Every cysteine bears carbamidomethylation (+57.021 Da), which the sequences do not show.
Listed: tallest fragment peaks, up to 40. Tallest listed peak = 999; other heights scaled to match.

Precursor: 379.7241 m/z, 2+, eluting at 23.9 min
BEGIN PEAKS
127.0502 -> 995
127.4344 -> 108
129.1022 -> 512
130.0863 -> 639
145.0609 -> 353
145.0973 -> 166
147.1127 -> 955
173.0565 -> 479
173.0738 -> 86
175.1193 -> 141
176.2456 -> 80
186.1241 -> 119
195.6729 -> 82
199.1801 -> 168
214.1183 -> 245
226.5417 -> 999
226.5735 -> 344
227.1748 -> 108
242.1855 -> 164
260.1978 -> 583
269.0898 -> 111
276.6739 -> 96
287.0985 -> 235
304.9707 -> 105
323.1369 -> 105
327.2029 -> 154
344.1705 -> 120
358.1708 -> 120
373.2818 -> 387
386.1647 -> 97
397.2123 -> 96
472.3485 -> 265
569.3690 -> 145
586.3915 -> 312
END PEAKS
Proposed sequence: GDNVIIK (prob. 0.99)
PTMs: none
Formula: C33H59N9O11
Calculated monoisotopic mass: 757.4334 Da
Precursor mass error: +0.3 ppm
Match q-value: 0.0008
Neutral mass: 757.434 Da
Specificity: one end was not made by the enzyme
Matched peaks: 129.1022: y1-18, 130.0863: y1-17, 145.0609: a2, 147.1127: y1, 173.0565: b2, 186.1241: internal NV-28, 199.1801: internal II-28, 214.1183: internal NV, 227.1748: internal II, 242.1855: y2-18, 260.1978: y2, 269.0898: b3-18, 287.0985: b3, 327.2029: internal NVI, 358.1708: a4, 373.2818: y3, 386.1647: b4, 472.3485: y4, 569.3690: y5-17, 586.3915: y5

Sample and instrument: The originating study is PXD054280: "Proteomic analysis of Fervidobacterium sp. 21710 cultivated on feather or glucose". Proteins extracted by bead-beating, short SDS-PAGE migration, single band excised, cysteines alkylated, trypsin digestion; peptides analysed on Orbitrap Exploris 480 in data-dependent mode; spectral counting. Sample details: organism: Fervidobacterium sp; strain: DSM 21710; genome: CP126500. The sample was digested using trypsin. Recorded on Orbitrap Exploris 480.